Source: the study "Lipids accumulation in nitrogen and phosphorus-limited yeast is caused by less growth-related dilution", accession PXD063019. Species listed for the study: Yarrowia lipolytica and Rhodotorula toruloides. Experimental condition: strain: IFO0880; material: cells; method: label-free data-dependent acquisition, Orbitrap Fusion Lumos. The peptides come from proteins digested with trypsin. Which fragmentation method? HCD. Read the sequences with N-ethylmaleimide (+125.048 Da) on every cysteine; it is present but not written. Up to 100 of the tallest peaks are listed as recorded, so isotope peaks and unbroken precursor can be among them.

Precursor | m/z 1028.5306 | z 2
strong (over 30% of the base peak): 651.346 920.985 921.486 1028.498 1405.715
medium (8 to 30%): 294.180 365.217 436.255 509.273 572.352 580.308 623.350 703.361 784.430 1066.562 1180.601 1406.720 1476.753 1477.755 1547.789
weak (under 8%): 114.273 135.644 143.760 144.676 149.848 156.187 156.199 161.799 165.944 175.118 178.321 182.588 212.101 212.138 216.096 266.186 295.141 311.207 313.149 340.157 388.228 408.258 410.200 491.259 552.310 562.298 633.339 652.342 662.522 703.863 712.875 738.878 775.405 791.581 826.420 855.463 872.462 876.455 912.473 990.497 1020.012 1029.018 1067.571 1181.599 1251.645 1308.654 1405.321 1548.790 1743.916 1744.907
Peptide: SGAPPVAAPGANPNAPDALAAAR
Match probability: 99%
PTMs: none; Chemical formula: C88H142N28O29; Calculated monoisotopic mass: 2055.0498 Da; Mass error: -1.5 ppm; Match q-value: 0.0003; From protein: FGENESH: predicted gene_16.2 protein (FGENESH: predicted gene_16.2, A0A0K3CRI9); Protein positions: 813-835; Organism: Rhodotorula toruloides; Measured neutral mass: 2055.047 Da; Stretches of unproven order: S1-A3, P13-N14, P16-D17, A18-L19
Identified fragments:
ion	m/z
y1	175.12
int. NP	212.10
b3	216.10
int. PPV	294.18
b4-H2O	295.14
b4	313.15
int. APPV	365.22
y4	388.23
b5	410.20
int. PPVAA	436.26
b6-H2O	491.26
b6	509.27
a7	552.31
b7-H2O	562.30
y6	572.35
b7	580.31
a8	623.35
b8-H2O	633.34
b8	651.35
y15++	703.36
y15++ M+1	703.86
y16++	738.88
y8	784.43
y9	855.46
y19++	872.46
b11	876.46
y20-NH3++	912.47
y20++	920.99
y20++ M+1	921.49
b12	990.50
prec-NH3++	1020.01
y11	1066.56
y11 M+1	1067.57
y12	1180.60
y12 M+1	1181.60
y13	1251.65
y14	1308.65
y15	1405.72
y15 M+1	1406.72
y16	1476.75
y16 M+1	1477.76
y17	1547.79
y17 M+1	1548.79
y19	1743.92
y19 M+1	1744.91